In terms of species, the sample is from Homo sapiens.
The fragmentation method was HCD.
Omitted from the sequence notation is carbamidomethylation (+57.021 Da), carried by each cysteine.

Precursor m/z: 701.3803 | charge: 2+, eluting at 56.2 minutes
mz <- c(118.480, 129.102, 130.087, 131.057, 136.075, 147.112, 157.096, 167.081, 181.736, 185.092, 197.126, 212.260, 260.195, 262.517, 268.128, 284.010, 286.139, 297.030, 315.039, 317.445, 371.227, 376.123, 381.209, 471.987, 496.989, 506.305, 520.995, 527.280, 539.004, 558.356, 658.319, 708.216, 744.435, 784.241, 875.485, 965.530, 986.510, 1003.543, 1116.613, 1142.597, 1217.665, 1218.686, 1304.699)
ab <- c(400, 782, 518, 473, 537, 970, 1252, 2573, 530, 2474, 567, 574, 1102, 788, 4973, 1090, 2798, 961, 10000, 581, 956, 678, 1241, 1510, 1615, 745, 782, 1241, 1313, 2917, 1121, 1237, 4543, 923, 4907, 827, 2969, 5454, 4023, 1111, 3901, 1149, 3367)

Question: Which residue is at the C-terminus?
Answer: K, that is, lysine.

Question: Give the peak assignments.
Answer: y(8) = 1003.543; b(3)-H2O = 268.128; y(7) = 875.485; y(6) = 744.435; y(9) = 1116.613; y(10) = 1217.665; y(11) = 1304.699; y(8)-NH3 = 986.510; y(5) = 558.356; b(3) = 286.139; b(2)-H2O = 167.081; b(2) = 185.092; a(2) = 157.096; b(5) = 527.280; b(4)-H2O = 381.209; b(6) = 658.319; y(2) = 260.195; y(1) = 147.112; y(1)-H2O = 129.102; y(1)-NH3 = 130.087

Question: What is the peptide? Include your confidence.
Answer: PSTLQMWANILK
Certainty: near certain